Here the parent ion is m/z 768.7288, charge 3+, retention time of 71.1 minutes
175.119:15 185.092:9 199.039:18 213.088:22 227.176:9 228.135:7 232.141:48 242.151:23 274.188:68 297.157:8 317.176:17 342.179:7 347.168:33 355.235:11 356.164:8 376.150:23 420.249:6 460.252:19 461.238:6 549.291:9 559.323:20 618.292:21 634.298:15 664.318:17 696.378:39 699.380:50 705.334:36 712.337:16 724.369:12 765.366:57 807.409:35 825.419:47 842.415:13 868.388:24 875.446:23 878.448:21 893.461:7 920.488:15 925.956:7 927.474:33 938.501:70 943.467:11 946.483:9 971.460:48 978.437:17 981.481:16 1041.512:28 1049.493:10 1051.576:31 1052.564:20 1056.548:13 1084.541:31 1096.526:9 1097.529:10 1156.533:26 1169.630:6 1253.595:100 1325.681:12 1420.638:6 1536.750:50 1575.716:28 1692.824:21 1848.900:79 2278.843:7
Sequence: KFGYDLTLIPDYLTDEATTK [near certain]
Elemental formula: C106H162N22O35 | Monoisotopic mass: 2303.1573 Da | Precursor mass error: +3.2 ppm | Share of listed intensity explained: 37% | Bond coverage: 11 of 19 | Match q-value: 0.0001 | Observed mass: 2303.165 Da
Fragment assignments:
- y4, 420.249
- y5, 549.291
- y6, 664.318
- y7, 765.366
- y8, 878.448
- y9, 1041.512
- y10, 1156.533
- y11, 1253.595
- b6, 724.369
- b7, 825.419
- b8, 938.501
- b9, 1051.576
- y11-H2O++, 618.292
- b7-H2O, 807.409
- b8-H2O, 920.488
- b8-NH3++, 461.238
- a6, 696.378
- int PDY, 376.150
Further peaks fit a co-eluting peptide: LRQEWEEIIQLYSPENMK (3+), giving b6 842.415, y7 868.388, b7 971.460, y8 981.481, b8 1084.541, b10 1325.681

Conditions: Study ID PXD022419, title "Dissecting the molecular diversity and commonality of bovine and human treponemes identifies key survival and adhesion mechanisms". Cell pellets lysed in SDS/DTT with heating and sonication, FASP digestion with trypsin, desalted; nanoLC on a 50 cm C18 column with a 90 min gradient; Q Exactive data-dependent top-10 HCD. Sample details: organism: Treponema phagedenis; material: cell pellet. The peptides come from proteins digested with trypsin. Measured on Q Exactive.